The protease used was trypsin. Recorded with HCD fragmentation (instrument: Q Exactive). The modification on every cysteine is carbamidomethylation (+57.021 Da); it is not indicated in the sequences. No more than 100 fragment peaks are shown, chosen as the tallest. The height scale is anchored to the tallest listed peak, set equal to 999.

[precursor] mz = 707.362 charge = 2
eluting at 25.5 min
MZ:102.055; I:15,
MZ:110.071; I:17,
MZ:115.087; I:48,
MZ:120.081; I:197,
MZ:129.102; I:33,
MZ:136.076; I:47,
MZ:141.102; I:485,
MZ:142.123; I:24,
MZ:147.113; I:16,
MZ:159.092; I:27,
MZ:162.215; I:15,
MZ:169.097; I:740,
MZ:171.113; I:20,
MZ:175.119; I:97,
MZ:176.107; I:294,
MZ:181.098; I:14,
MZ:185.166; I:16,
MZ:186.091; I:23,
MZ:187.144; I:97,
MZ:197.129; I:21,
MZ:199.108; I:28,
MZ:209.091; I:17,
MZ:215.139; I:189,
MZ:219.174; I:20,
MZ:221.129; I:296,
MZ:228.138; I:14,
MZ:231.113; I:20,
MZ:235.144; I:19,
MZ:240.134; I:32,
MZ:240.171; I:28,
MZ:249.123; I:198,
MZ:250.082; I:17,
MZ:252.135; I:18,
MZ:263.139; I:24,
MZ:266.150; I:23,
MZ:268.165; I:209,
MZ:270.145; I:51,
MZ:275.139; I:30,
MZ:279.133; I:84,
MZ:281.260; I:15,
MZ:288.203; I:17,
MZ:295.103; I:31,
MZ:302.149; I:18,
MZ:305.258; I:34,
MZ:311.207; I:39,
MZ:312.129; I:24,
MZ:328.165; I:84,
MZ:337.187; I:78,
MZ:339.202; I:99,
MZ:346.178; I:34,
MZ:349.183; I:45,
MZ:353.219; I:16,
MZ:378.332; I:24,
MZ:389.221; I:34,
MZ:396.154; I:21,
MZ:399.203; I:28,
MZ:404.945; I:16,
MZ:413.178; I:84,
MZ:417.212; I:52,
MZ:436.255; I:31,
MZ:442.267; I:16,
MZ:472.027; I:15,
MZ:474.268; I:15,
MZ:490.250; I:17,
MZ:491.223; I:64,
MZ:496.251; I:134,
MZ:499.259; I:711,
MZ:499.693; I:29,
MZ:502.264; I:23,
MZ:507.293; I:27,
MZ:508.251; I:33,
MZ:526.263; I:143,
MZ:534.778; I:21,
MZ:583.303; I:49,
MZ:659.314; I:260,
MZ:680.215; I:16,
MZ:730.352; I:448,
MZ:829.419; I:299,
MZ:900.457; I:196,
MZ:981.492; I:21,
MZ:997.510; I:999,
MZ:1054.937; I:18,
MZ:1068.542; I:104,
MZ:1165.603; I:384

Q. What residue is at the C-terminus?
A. Arginine, symbol R.

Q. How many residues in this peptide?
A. 13 amino acid residues.

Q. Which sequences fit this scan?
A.
#1 FTPAPAVAYFSSR, 0.99

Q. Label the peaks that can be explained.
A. 175.119 -> y1 | 349.183 -> y3 | 496.251 -> y4 | 659.314 -> y5 | 730.352 -> y6 | 829.419 -> y7 | 900.457 -> y8 | 997.510 -> y9 | 499.259 -> y9^2+ | 1068.542 -> y10 | 534.778 -> y10^2+ | 1165.603 -> y11 | 583.303 -> y11^2+ | 249.123 -> b2 | 346.178 -> b3 | 417.212 -> b4 | 490.250 -> y9-H2O^2+ | 526.263 -> y10-NH3^2+ | 231.113 -> b2-H2O | 328.165 -> b3-H2O | 399.203 -> b4-H2O | 221.129 -> a2 | 389.221 -> a4 | 141.102 -> int(PA-CO) | 169.097 -> int(PA) | 171.113 -> int(AV) | 181.098 -> int(TP-H2O) | 199.108 -> int(TP) | 240.134 -> int(APA) | 252.135 -> int(TPA-H2O) | 266.150 -> int(PAP) | 268.165 -> int(PAV) | 270.145 -> int(TPA) | 337.187 -> int(PAPA) | 339.202 -> int(APAV) | 436.255 -> int(PAPAV) | 502.264 -> int(PAVAY) | 507.293 -> int(PAPAVA) | 120.081 -> imm. F | 136.076 -> imm. Y

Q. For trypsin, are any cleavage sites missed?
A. No missed cleavages.

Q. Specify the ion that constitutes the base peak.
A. The identity of the m/z 997.510 peak is y9: the last 9 residues (PAVAYFSSR), charge 1+.

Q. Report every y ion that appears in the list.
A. y1, y3, y4, y5, y6, y7, y8, y9, y10 and y11.

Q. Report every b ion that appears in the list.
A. b2, b3 and b4.